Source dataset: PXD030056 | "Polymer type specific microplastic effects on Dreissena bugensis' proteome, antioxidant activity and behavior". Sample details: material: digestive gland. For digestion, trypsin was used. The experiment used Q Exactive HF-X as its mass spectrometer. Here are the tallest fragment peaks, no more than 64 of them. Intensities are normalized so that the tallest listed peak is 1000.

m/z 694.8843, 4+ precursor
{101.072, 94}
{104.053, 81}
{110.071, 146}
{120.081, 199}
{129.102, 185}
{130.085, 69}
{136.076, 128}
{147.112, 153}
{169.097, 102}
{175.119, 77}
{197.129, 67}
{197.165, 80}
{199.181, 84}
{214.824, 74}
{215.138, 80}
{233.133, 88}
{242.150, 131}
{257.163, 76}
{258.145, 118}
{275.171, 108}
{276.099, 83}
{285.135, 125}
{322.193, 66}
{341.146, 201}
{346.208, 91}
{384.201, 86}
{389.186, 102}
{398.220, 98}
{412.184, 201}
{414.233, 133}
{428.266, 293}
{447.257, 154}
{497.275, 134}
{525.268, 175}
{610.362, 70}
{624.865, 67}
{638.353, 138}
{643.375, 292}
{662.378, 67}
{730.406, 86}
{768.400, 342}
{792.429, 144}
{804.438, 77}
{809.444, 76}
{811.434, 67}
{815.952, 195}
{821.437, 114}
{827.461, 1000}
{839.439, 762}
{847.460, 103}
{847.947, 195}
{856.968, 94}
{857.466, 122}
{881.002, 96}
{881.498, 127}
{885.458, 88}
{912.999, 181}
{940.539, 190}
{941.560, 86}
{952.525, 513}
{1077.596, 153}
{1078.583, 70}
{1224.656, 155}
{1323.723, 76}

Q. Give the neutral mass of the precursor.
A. 2775.508 Da [(m/z − 1.00728) × 4].

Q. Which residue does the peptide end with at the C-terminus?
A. K = lysine.

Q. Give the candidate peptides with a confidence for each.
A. KWLPAGDALLQM(ox)IVFHLPSPVTAQK
Probability correct: 99%

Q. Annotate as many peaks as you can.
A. 827.461 y8, 839.439 b8, 952.525 b9, 768.400 b7, 428.266 b3, 643.375 y6, 341.146 internal PAGD, 412.184 internal PAGDA, 120.081 immonium F, 847.947 y15-NH3++, 940.539 y9, 129.102 y1-H2O, 912.999 y16++, 525.268 internal PAGDAL, 1224.656 y11, 447.257 y4, 1077.596 y10, 147.112 y1, 110.071 immonium H, 792.429 y14++, 414.233 y8++, 242.150 internal LQ, 881.498 y16-CH4SO++ isotope, 285.135 internal FH, 258.145 y2-NH3, 821.437 b8-H2O, 275.171 y2, 847.460 y15-H2O++, 169.097 internal PA, 389.186 internal LQM(ox), 398.220 internal FHL, 881.002 y16-CH4SO++, 101.072 immonium Q, 346.208 y3, 384.201 internal VFH, 730.406 y7, 276.099 internal QM(ox), 104.053 immonium M, 809.444 y8-H2O, 1323.723 y12, 130.085 y1-NH3, 197.129 internal PV, 662.378 y12++, 322.193 y6++

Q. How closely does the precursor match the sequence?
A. The calculated m/z is 694.8859, so the error is -2.3 ppm.

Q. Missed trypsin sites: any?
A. n = 1; after K1.

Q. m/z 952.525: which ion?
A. m/z 952.525 = b9; the first 9 residues (KWLPAGDAL), charge 1+.

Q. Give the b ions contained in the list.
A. b3, b7, b8 and b9.